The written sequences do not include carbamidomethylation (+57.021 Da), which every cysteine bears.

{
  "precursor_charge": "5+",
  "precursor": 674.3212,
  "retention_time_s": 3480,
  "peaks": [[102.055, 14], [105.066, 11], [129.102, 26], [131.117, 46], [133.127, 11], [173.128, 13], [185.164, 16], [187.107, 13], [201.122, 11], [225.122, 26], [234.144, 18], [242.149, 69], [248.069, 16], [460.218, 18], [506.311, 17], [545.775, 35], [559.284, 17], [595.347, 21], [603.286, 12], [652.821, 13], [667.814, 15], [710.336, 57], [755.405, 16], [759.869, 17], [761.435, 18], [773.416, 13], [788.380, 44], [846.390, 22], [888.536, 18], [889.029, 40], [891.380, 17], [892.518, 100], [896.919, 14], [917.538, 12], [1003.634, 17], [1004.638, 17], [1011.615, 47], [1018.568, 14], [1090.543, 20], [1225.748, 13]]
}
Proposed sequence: SCASKEEVKEVSIEDTGVDVDPEKLEMESK, probability 0.90
Molecular formula: C139H231N35O57S2
Monoisotopic mass: 3366.5694 Da
Matched intensity: 36%
Backbone bonds with an ion: 11 of 29
Species: Homo sapiens
Assignments:
* 234.144 = y2
* 1090.543 = y9
* 545.775 = y9++
* 603.286 = y10++
* 652.821 = y11++
* 710.336 = y12++
* 759.869 = y13++
* 788.380 = y14++
* 248.069 = b2
* 891.380 = b8
* 667.814 = b12++
* 846.390 = b15++
* 896.919 = b16++
* 129.102 = y1-H2O
* 102.055 = imm(E)

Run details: This one is from Homo sapiens. Conditions of this sample: extract: whole proteome; method: triplex SILAC (light/medium/heavy), basic reversed-phase fractionation, Q Exactive; silac mix: light lenalidomide 1 uM, medium lenalidomide 10 uM, heavy DMSO; fraction: 12. Peptides were generated by digestion with trypsin. For these spectra the fragmentation method was HCD.